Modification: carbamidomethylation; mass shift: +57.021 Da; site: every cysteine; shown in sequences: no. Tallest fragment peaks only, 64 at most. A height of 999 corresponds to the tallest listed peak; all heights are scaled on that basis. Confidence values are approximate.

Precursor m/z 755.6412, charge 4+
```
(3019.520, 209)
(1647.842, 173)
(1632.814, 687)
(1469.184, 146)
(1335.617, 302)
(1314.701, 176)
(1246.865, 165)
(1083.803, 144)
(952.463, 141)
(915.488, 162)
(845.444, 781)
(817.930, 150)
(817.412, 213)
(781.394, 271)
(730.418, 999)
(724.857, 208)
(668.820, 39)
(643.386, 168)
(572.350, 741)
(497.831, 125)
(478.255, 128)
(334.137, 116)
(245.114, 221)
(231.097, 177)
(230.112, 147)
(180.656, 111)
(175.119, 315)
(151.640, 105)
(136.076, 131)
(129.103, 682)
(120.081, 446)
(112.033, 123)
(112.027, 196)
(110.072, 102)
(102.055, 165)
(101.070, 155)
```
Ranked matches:
1. LKDDYVSTEHFLLALTEAQDSAGNLLR, high
Modifications: none
Chemical formula: C133H211N35O45
Theoretical neutral mass: 3018.5298 Da
Explained intensity: 64%
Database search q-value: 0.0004
Stretches of unproven order: L1-F11, L15-Q19, G23-L26
Annotation: 101.070 Imm-Q, 102.055 Imm-E, 110.072 Imm-H, 120.081 Imm-F, 136.076 Imm-Y, 175.119 y1, 231.097 int TE, 478.255 y9-H2O^2, 572.350 y5, 643.386 y6, 724.857 b12^2, 730.418 y7, 781.394 b13^2, 845.444 y8, 1335.617 b11, 1632.814 b14, 3019.520 precursor

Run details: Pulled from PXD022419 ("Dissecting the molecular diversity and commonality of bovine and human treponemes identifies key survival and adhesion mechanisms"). Sample details: organism: Treponema pedis; material: cell pellet. Enzyme used for proteolysis: trypsin. Measured on Q Exactive.